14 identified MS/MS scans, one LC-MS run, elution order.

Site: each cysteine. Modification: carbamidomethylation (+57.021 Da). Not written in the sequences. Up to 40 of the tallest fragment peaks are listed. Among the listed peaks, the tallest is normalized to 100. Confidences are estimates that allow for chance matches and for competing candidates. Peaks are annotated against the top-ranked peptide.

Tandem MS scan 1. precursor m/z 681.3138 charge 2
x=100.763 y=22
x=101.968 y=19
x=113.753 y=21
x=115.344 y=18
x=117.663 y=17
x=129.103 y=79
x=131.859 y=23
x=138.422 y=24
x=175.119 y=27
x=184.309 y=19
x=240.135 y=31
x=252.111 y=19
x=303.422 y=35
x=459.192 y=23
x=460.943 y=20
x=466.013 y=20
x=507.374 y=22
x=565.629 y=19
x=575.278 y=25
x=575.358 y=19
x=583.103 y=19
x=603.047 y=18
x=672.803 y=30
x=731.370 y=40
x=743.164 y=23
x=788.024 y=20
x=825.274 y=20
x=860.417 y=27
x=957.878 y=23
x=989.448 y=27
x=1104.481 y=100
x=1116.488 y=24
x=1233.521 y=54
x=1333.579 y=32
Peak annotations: y_1 +R 175.119, y_5 575.278, y_7 +GV 731.370, y_8 +E 860.417, y_9 +E 989.448, y_10 +D 1104.481, y_11 +E 1233.521, b_2-H2O 240.135, p-NH3++ 672.803
Interpretation: KEDEEGVAEAER
P(correct): 0.99
Intensity explained: 38%; Bonds covered: 7 of 11; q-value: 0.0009; Protein: ESX-1 secretion-associated protein EspE (espE, P9WJD3)

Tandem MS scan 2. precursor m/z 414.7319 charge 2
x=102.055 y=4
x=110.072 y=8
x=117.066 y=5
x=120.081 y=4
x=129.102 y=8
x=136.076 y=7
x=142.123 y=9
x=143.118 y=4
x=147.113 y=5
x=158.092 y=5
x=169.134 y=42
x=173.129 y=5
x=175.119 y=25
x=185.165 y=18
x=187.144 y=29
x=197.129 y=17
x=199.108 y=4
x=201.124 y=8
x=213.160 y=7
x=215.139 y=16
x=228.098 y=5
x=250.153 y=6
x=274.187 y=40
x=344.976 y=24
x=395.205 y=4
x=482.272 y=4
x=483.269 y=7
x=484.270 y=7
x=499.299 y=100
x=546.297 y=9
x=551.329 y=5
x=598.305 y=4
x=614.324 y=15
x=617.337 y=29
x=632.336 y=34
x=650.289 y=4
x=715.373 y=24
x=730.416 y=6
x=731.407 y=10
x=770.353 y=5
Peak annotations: y_1 +R 175.119, y_2 +V 274.187, y_4 +PQ 499.299, y_4++ 250.153, y_5 +D 614.324, y_6 +T 715.373, b_2 +IT 215.139, y_1-NH3 158.092, y_4-NH3 482.272, b_2-H2O 197.129, a_2 187.144
Interpretation: ITDPQVR
P(correct): 0.99
Intensity explained: 49%; Bonds covered: 5 of 6; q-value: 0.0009; Protein: Isoniazid-induced protein IniA (iniA, P9WJ99)

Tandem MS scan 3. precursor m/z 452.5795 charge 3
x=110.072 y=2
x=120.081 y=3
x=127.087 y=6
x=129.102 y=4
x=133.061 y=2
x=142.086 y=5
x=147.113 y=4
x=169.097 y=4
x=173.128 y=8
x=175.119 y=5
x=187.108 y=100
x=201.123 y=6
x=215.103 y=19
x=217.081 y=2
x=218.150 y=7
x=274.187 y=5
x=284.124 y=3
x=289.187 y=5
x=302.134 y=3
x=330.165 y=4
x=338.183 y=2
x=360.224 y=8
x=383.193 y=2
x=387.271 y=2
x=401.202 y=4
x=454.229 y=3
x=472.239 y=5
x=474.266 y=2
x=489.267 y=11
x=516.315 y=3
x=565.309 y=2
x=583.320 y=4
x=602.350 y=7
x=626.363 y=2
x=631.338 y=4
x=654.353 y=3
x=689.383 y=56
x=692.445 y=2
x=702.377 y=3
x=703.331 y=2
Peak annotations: y_1 +R 175.119, y_2 +V 274.187, y_3 +I 387.271, y_4 +E 516.315, y_5 +D 631.338, y_6 +A 702.377, b_5 583.320, b_6 +A 654.353, b_2-NH3++ 120.081, b_5-H2O 565.309, a_6 626.363
Interpretation: VRPETAADEIVR
P(correct): 0.90
Intensity explained: 11%; Bonds covered: 7 of 11; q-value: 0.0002; Protein: Steroid C26-monooxygenase (cyp125, P9WPP1)
Likely interfering peptide: DVSLEAAAK [z=2] - y_1 147.113, b_2 215.103, y_2 218.150, y_3 289.187, b_3 302.134, y_4 360.224, y_5 489.267, y_6 602.350, y_7 689.383

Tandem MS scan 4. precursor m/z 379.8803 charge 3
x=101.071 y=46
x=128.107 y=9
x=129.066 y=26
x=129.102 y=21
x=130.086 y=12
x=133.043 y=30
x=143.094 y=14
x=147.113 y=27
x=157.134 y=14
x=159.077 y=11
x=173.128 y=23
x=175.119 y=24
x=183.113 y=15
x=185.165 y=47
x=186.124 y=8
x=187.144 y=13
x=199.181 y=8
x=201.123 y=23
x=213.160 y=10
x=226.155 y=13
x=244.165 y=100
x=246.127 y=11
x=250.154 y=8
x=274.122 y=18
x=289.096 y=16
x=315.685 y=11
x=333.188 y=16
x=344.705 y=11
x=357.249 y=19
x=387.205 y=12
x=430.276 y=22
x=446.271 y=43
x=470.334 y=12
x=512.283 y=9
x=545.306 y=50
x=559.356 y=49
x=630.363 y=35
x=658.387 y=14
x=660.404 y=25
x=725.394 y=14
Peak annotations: y_1 +K 147.113, y_4 +HEV 512.283, y_6 +NV 725.394, y_1-H2O 129.102, y_1-NH3 130.086, a_2 201.123
Interpretation: LDALNVHEVK
P(correct): 0.90
Intensity explained: 12%; Bonds covered: 3 of 9; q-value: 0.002; Protein: Phenolphthiocerol/phthiocerol polyketide synthase subunit C (ppsC, P96202)

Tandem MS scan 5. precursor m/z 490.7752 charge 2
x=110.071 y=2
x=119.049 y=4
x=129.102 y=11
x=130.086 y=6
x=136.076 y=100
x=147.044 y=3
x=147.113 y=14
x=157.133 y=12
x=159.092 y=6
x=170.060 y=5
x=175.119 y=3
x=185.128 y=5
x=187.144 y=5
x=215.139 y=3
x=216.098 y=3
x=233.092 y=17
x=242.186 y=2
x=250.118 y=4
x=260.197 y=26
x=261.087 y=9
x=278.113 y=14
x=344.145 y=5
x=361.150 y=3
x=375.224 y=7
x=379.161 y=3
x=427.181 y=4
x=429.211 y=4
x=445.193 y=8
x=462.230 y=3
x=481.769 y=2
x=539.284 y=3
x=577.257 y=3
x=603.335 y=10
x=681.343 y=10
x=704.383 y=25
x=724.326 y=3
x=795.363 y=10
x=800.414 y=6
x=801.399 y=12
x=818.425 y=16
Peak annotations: y_1 +K 147.113, y_5 539.284, y_1-H2O 129.102, y_1-NH3 130.086, p-H2O++ 481.769, imm Y 136.076
Interpretation: QTVLSYAAK
P(correct): 0.90
Intensity explained: 35%; Bonds covered: 2 of 8; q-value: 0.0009; Protein: Phthiodiolone/phenolphthiodiolone dimycocerosates ketoreductase (Rv2951c, P9WIB7)

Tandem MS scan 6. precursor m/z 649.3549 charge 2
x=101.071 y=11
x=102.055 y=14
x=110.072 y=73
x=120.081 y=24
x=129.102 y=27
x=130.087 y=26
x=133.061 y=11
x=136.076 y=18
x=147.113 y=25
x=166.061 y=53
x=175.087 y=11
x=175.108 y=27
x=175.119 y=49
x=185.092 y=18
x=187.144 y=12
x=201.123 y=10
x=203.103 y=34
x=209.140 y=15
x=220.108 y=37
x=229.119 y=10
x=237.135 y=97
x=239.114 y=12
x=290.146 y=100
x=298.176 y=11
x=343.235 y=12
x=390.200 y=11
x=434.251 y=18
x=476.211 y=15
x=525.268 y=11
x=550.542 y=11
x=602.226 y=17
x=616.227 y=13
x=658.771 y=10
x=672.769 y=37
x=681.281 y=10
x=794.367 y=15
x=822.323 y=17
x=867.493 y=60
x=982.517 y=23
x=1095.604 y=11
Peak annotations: y_1 +K 147.113, y_3 +PV 343.235, y_8 867.493, y_8++ 434.251, y_9 +D 982.517, y_10 +L 1095.604, b_2 +TT 203.103, y_1-H2O 129.102, y_1-NH3 130.087, b_2-H2O 185.092, b_3-H2O 298.176, a_2 175.108, internal PEVQA 525.268, imm Q 101.071, imm E 102.055
Interpretation: TTLDPEVQAPVK
P(correct): 0.90
Intensity explained: 32%; Bonds covered: 5 of 11; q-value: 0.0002; Protein: Murein polymerase (ponA2, A0A5R1Z6W3)

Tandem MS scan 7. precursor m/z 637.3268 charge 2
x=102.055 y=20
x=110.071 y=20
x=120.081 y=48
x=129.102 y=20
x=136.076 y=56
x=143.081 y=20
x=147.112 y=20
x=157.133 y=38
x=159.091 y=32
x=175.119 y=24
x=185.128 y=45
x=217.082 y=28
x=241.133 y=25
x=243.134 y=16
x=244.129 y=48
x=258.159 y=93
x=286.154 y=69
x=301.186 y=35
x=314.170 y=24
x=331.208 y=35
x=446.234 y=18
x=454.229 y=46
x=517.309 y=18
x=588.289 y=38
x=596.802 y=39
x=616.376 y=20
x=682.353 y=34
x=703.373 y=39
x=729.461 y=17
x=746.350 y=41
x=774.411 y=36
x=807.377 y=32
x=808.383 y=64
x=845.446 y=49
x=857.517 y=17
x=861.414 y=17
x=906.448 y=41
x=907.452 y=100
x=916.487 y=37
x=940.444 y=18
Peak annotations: y_1 +K 147.112, y_3 +PG 301.186, y_8 861.414, b_2 +AL 185.128, b_3 +E 314.170, y_1-H2O 129.102, a_2 157.133, imm E 102.055
Interpretation: ALEVLDNAM[+15.9949]PGK
P(correct): 0.90
Intensity explained: 15%; Bonds covered: 5 of 11; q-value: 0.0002; Protein: Ribonuclease 3 (rnc, P9WH03)
Likely interfering peptide: SEEAQLVVVGSR [z=2] - y_1 175.119, b_2 217.082, y_5 517.309, y_6 616.376, y_7 729.461, y_8 857.517

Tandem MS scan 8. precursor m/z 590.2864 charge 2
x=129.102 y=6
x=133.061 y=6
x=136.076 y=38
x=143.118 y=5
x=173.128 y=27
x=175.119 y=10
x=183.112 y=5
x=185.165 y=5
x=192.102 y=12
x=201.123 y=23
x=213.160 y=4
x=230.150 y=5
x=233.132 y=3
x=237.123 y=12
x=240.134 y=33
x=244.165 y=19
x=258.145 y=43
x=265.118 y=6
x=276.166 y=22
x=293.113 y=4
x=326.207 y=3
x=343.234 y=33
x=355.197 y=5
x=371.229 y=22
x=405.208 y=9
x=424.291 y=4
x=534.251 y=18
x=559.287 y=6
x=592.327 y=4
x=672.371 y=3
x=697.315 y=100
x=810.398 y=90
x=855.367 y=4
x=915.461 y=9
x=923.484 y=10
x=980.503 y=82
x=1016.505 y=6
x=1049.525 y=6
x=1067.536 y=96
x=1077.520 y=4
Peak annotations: y_2 +PK 244.165, y_4 +WE 559.287, y_5 +I 672.371, y_7 +DQ 915.461, y_8 +T 1016.505, b_2 +YT 265.118, y_1-H2O 129.102, y_3-H2O 355.197, a_2 237.123, imm Y 136.076
Interpretation: YTDQIWEPK
P(correct): 0.90
Intensity explained: 14%; Bonds covered: 5 of 8; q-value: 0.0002; Protein: Ribonucleoside-diphosphate reductase subunit alpha (nrdE, P9WH75)
Likely interfering peptide: ISGLIYEETR [z=2] - y_1 175.119, b_2 201.123, b_3 258.145, y_2 276.166, b_4 371.229, y_3 405.208, y_4 534.251, y_5 697.315, y_6 810.398, y_7 923.484, y_8 980.503, y_9 1067.536

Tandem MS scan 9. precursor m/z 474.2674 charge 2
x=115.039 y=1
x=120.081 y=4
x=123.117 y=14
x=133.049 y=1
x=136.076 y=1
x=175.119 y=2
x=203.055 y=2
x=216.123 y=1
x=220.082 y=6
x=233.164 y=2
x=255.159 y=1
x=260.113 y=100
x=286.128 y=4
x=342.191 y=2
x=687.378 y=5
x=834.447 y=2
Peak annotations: y_1 +R 175.119, y_7 687.378, y_8 +F 834.447, a_2 233.164, imm F 120.081
Interpretation: LFGAAEAIR
P(correct): 0.90
Intensity explained: 10%; Bonds covered: 3 of 8; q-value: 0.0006; Protein: Probable transcriptional regulatory protein (Probably LuxR/UhpA-family) (Rv0386, O53720)

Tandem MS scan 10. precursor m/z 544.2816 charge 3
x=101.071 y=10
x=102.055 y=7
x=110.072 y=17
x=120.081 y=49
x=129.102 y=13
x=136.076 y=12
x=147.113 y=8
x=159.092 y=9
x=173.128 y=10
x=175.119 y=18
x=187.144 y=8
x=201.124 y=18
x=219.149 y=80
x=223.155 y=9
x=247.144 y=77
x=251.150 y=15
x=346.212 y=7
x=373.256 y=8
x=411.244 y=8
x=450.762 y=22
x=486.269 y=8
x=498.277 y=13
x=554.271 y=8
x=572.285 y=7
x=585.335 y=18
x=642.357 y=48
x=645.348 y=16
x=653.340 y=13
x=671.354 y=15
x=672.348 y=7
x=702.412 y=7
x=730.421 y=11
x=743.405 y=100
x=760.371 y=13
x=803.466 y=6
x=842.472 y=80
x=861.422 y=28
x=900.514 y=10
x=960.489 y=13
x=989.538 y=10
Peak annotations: y_1 +R 175.119, y_3 +HV 411.244, y_4 +S 498.277, y_5 +F 645.348, y_6 +D 760.371, y_7 +T 861.422, y_8 +V 960.489, b_2 +HL 251.150, b_5 +YGT 572.285, b_6 +V 671.354, b_5-H2O 554.271, b_6-H2O 653.340, a_2 223.155, imm H 110.072, imm F 120.081, imm Y 136.076
Interpretation: HLYGTVVTDFSHVR
P(correct): 0.99
Intensity explained: 30%; Bonds covered: 9 of 13; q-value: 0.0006; Protein: Probable acyl-CoA dehydrogenase FadE4 (fadE4, P96414)
Likely interfering peptide: VFVTGPDVVR [z=2] - b_2 247.144, b_3 346.212, y_3 373.256, y_5 585.335, y_6 642.357, y_7 743.405, y_8 842.472, y_9 989.538

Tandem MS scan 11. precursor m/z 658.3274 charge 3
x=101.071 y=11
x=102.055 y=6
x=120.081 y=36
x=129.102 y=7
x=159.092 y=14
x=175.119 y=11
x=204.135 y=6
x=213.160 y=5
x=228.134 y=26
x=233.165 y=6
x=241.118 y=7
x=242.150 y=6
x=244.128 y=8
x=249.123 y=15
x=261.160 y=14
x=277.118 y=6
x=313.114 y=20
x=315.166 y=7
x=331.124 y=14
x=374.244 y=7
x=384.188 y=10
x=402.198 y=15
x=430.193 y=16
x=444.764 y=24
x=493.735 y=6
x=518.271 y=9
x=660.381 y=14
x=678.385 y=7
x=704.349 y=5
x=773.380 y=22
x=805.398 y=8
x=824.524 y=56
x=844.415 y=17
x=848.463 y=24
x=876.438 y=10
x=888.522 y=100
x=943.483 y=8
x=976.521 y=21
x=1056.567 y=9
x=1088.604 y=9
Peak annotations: y_2 +GK 204.135, y_4 +WQ 518.271, y_5 +W 704.349, y_6 +T 805.398, y_7 +A 876.438, b_2 +FE 277.118, y_1-H2O 129.102, y_3-NH3 315.166, a_2 249.123, imm Q 101.071, imm E 102.055, imm F 120.081, imm W 159.092
Interpretation: FEGAGHVVATQATWWQGK
P(correct): 0.90
Intensity explained: 23%; Bonds covered: 6 of 17; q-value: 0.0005; Protein: Probable fatty acid synthase Fas (Fatty acid synthetase) (fas, P95029)

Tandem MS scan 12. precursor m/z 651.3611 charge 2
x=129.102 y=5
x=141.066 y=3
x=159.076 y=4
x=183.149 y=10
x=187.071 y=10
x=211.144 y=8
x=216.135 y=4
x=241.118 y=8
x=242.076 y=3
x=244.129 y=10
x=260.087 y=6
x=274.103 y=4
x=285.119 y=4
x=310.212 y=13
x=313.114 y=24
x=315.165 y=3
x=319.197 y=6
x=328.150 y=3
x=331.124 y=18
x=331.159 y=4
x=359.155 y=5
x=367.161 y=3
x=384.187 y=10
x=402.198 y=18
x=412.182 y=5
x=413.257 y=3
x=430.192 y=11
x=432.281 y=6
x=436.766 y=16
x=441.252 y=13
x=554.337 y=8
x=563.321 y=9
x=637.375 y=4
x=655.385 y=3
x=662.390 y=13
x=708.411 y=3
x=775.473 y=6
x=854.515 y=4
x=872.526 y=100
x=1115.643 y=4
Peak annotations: y_3 +TAK 319.197, y_4 +L 432.281, y_5 +M 563.321, y_6 +V 662.390, y_7 +I 775.473, y_8 +P 872.526, y_8++ 436.766, y_11 +SGV 1115.643, b_2 +AD 187.071, b_3 +S 274.103, b_4 +G 331.124, b_5 +V 430.192, y_1-H2O 129.102, y_8-H2O 854.515, b_4-H2O 313.114, b_5-H2O 412.182, a_2 159.076, a_5 402.198, internal PI-CO 183.149, internal PI 211.144, internal DSG-H2O 242.076, internal SGV 244.129, internal DSG 260.087, internal VPI 310.212, internal DSGV 359.155, internal PIVM 441.252, internal PIVML 554.337, internal PIVMLT 655.385
Interpretation: ADSGVPIVMLTAK
P(correct): 0.99
Intensity explained: 87%; Bonds covered: 9 of 12; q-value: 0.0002; Protein: DNA-binding response regulator MtrA (mtrA, P9WGM7)

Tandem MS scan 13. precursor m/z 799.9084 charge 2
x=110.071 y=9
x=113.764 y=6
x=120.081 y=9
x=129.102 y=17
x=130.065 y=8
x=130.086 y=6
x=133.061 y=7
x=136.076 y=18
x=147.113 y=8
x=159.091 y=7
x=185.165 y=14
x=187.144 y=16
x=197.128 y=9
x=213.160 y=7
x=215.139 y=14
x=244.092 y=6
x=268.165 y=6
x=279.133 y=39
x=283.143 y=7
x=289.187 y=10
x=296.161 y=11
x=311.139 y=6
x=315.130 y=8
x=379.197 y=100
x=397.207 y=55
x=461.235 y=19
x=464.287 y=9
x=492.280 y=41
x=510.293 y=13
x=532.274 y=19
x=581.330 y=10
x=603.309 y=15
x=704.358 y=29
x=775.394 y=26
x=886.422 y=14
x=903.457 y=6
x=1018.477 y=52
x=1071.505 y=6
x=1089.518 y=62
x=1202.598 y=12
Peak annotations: y_1 +K 147.113, y_3 +AA 289.187, y_5 +GD 461.235, y_6 +A 532.274, y_7 +A 603.309, y_8 +T 704.358, y_9 +A 775.394, y_10 +Q 903.457, y_11 +D 1018.477, y_12 +A 1089.518, y_13 +L 1202.598, b_3 +[-17.0265]-QAL 296.161, b_4 +T 397.207, b_5 +L 510.293, b_6 +A 581.330, y_1-H2O 129.102, y_1-NH3 130.086, y_10-NH3 886.422, y_12-H2O 1071.505, b_3-NH3 279.133, b_4-H2O 379.197, b_5-H2O 492.280, a_3 268.165, internal LT-CO 187.144, internal LT-H2O 197.128, internal LT 215.139, internal DQ 244.092, internal ADQ 315.130
Interpretation: [-17.0265]-QALTLADQATAAGDAAK
P(correct): 0.99
Intensity explained: 85%; Bonds covered: 12 of 16; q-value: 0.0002; Protein: PspA protein (pspA, P9WHP5)

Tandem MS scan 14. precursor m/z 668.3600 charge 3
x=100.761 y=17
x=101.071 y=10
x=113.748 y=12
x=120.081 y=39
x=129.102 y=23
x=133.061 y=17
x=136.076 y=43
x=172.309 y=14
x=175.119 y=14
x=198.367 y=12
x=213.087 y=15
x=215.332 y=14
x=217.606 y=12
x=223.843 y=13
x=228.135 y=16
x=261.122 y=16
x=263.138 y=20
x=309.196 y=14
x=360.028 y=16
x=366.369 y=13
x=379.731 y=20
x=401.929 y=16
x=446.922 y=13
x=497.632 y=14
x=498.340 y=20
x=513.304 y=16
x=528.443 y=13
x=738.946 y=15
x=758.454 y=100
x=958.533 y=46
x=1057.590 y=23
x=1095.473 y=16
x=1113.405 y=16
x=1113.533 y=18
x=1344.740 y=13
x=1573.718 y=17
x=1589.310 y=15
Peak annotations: y_1 +R 175.119, y_4 +LPL 498.340, y_6 +PY 758.454, y_6++ 379.731, y_8 +AE 958.533, y_9 +V 1057.590, b_2 +VQ 228.135, b_5 +TAI 513.304, internal PY 261.122, imm Q 101.071, imm Y 136.076
Interpretation: VQTAITM[+15.9949]GQVAEPYLPLR
P(correct): 0.90
Intensity explained: 44%; Bonds covered: 7 of 17; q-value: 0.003; Protein: Uridylate kinase (pyrH, P9WHK5)

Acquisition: The study covers Homo sapiens and Mycobacterium tuberculosis H37Rv. Recorded for this sample: material: exhaled breath condensate; extract: total protein, trypsin digest. For digestion, trypsin was used. Instrument of acquisition: Q Exactive HF-X.